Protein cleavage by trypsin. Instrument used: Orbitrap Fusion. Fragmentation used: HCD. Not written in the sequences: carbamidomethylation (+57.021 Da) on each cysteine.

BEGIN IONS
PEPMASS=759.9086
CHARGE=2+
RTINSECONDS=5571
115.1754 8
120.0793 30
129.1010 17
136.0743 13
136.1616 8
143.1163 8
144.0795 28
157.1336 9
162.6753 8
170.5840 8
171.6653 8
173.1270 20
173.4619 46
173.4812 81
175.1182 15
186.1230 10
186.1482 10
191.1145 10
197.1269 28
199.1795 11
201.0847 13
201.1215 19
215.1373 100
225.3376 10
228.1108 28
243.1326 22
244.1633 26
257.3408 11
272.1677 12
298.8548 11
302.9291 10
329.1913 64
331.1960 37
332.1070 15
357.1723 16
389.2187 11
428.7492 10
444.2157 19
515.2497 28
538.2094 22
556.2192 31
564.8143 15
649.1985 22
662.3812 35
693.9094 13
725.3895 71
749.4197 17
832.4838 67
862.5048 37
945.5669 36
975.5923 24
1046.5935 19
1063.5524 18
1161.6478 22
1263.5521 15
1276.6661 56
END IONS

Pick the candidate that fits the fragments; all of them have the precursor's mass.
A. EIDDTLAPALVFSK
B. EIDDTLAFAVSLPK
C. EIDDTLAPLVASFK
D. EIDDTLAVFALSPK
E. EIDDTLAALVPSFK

Final answer: D, EIDDTLAVFALSPK.

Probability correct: 0.99
Interpreted peaks:
244.16 y2+
331.20 y3+
662.38 y6+
832.48 y8+
945.57 y9+
1161.65 y11+
1276.67 y12+
243.13 b2+
129.10 y1-H2O+
556.22 b5-H2O+
215.14 a2+
332.11 int DDT
120.08 imm(F)